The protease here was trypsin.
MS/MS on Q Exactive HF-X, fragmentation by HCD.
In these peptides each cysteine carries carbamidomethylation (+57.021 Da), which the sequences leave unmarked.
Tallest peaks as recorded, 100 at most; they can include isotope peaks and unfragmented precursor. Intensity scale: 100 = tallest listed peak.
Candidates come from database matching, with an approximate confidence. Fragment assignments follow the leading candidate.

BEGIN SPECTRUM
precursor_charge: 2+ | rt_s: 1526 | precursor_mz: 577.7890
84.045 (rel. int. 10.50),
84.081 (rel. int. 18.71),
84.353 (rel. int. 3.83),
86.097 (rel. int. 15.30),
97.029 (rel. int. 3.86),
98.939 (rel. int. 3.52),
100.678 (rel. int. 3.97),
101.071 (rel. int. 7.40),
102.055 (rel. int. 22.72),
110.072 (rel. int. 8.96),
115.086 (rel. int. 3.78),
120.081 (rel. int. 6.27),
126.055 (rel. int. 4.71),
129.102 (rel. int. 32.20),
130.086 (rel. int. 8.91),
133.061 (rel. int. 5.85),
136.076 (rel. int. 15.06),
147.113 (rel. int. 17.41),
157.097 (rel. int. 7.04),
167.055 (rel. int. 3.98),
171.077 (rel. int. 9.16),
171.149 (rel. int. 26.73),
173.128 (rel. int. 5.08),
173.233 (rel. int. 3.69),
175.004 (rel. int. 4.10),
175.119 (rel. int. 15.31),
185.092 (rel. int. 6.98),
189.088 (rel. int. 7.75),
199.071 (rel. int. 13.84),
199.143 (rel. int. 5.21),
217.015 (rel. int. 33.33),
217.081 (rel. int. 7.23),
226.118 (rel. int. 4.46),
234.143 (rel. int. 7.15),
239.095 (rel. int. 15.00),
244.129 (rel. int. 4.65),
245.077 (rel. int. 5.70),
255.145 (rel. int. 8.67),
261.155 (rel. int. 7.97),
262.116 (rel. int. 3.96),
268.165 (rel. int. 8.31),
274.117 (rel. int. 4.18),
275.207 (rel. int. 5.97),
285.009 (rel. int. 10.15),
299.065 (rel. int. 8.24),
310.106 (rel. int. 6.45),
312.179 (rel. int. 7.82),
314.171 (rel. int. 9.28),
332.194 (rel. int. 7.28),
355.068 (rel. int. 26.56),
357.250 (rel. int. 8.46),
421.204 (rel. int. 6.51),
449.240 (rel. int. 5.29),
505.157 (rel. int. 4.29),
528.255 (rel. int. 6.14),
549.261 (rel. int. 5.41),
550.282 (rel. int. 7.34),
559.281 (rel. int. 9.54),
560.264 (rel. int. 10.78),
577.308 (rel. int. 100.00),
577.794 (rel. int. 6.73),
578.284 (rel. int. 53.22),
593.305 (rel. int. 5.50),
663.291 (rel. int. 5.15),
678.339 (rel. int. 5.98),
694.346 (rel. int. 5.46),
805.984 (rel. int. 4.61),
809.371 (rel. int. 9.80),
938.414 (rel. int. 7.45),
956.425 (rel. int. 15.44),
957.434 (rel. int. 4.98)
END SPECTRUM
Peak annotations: y1 +R at 175.119 | y2 +H at 312.179 | y3 +H at 449.240 | y4 +T at 550.282 | y5 +Q at 678.339 | y6(2+) +Y at 421.204 | y7 +D at 956.425 | y8(2+) +V at 528.255 | b2 +VV at 199.143 | b3 +D at 314.171 | y7-H2O at 938.414 | a2 at 171.149 | imm. Q-NH3 at 84.045 | imm. Q at 101.071 | imm. H at 110.072 | imm. Y at 136.076 | y7 isotope at 957.434
Best candidate: VVDYQTHHR, probability 99%
Modified residues: none; Molecular formula: C50H75N17O15; Calculated mass: 1153.5629 Da; Precursor error: +0.5 ppm; Matched intensity: 21%; Bonds covered: 8 of 8; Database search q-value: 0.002; Specificity: one end was not made by the enzyme